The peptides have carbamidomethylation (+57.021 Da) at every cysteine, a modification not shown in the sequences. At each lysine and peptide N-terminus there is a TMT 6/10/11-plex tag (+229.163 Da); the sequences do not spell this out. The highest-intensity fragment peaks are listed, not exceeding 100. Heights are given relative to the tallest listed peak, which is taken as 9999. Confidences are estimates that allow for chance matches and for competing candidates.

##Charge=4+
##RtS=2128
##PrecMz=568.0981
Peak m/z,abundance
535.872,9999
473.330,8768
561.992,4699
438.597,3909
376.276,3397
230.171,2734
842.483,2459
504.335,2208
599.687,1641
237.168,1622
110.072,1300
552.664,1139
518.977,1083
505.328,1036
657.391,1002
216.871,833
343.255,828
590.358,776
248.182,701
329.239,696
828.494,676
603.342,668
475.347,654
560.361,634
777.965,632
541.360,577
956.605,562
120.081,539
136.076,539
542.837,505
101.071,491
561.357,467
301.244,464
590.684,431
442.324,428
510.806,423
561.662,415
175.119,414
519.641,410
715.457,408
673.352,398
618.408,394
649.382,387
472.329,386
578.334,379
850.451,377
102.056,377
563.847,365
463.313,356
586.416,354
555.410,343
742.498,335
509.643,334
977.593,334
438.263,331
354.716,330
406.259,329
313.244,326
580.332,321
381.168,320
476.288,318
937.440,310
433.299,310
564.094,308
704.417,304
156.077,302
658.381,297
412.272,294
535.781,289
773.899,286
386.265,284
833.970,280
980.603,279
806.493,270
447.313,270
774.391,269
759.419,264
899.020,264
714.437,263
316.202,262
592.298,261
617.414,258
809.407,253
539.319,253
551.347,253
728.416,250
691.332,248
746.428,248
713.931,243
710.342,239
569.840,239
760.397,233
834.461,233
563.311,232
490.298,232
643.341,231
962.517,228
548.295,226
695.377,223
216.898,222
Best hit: RPNFKPDIQEIPK, probability 0.99
Molecular formula: C96[13C]12H176N23[15N]3O26; Calculated monoisotopic mass: 2268.3563 Da; Share of listed intensity explained: 48%; Cleavages seen: 7 of 12; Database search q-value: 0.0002; Source protein: Wings apart-like protein homolog (Wapl, D4ADT3); Taxon: Rattus norvegicus; Observed mass: 2268.363 Da; Order not fixed by the main ion series: R1-K5, P6-D7
Fragment annotation:
Q immonium	101.071
E immonium	102.056
F immonium	120.081
cleaved tag	230.171
y2++	237.168
y1	376.276
b7+++	438.597
y2	473.330
b8+++	476.288
b9+++	518.977
b5-NH3++	542.837
b5++	551.347
b10+++	561.992
precursor-NH3++++	563.847
precursor-NH3++++ isotope	564.094
y3	586.416
b11+++	599.687
b7++	657.391
b8++	713.931
b8++ isotope	714.437
y4	715.457
b9++	777.965
y10-NH3++	828.494
b10-NH3++	833.970
b10++	842.483
b11++	899.020
y6	956.605

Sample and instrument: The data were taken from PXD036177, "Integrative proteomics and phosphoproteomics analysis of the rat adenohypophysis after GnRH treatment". Organism: Rattus norvegicus. Sample conditions: material: adenohypophysis; multiplexed conditions: negative control and GnRH (gonadorelin) treated. Digestion enzyme: trypsin. The instrument in this experiment was Q Exactive HF; ions were fragmented by HCD.